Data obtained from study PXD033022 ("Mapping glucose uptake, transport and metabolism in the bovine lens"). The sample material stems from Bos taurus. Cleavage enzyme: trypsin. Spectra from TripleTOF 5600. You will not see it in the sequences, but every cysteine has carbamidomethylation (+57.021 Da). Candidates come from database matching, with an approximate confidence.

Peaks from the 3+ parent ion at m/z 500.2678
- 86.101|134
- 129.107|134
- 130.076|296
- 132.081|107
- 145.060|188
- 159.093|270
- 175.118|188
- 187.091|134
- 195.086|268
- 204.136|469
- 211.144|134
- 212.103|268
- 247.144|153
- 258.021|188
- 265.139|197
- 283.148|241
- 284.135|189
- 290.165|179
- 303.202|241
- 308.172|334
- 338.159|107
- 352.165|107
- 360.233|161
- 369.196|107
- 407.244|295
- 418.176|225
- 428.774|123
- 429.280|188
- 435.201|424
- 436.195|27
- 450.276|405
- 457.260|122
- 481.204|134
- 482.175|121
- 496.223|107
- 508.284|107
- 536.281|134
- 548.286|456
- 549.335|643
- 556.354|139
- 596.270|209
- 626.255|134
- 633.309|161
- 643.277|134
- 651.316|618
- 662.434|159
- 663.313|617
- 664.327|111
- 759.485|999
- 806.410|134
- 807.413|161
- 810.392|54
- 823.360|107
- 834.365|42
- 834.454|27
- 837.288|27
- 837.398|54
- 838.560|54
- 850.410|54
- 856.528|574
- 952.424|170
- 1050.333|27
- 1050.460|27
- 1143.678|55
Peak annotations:
y2+ 204.136
y3+ 303.202
y4+ 450.276
y5+ 549.335
y6+ 662.434
y7+ 759.485
y8+ 856.528
y8++ 428.774
b2+ 145.060
b7+ 643.277
b9+ 837.398
b6-H2O+ 496.223
b7-NH3+ 626.255
int. LVF 360.233
int. PLVFV 556.354
int. PNASEP 596.270
Possible identities:
  GSPNASEPPLVFVGK (high)
Modified residues: none
Chemical formula: C68H107N17O21
Theoretical neutral mass: 1497.7827 Da
Error: -0.8 ppm
Explained intensity: 36%
Cleavages seen: 8 of 14
Protein: Cytosol aminopeptidase (LAP3, P00727)
Neutral mass: 1497.782 Da
Stretches of unproven order: G1-S2, P3-E7, G14-K15